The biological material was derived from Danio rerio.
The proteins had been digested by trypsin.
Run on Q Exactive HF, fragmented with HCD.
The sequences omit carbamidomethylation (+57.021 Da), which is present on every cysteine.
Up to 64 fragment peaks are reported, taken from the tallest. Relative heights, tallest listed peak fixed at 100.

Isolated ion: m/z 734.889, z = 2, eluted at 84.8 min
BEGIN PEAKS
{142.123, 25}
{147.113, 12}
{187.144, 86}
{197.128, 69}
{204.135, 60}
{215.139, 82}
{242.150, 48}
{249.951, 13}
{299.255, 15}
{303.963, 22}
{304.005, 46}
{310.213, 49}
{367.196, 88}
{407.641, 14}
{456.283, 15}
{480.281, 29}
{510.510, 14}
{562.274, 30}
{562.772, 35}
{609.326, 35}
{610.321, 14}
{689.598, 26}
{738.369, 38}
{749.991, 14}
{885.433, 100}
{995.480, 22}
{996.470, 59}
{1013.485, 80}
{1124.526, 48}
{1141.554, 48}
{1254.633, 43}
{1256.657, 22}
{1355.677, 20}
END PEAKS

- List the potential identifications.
  ITLQQFEEIYGK [confident, 99%]

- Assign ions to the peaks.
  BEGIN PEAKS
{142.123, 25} [?]
{147.113, 12} [y1]
{187.144, 86} [a2]
{197.128, 69} [b2-H2O]
{204.135, 60} [y2]
{215.139, 82} [b2]
{242.150, 48} [int LQ]
{249.951, 13} [?]
{299.255, 15} [?]
{303.963, 22} [?]
{304.005, 46} [?]
{310.213, 49} [b3-H2O]
{367.196, 88} [y3]
{407.641, 14} [?]
{456.283, 15} [b4]
{480.281, 29} [y4]
{510.510, 14} [?]
{562.274, 30} [y9-H2O^2]
{562.772, 35} [y9-NH3^2]
{609.326, 35} [y5]
{610.321, 14} [?]
{689.598, 26} [?]
{738.369, 38} [y6]
{749.991, 14} [?]
{885.433, 100} [y7]
{995.480, 22} [y8-H2O]
{996.470, 59} [y8-NH3]
{1013.485, 80} [y8]
{1124.526, 48} [y9-NH3]
{1141.554, 48} [y9]
{1254.633, 43} [y10]
{1256.657, 22} [?]
{1355.677, 20} [y11]
END PEAKS

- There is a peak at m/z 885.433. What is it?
  The ion at m/z 885.433 is y7, corresponding to the last 7 residues (FEEIYGK), charge 1+.

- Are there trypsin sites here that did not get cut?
  There are none.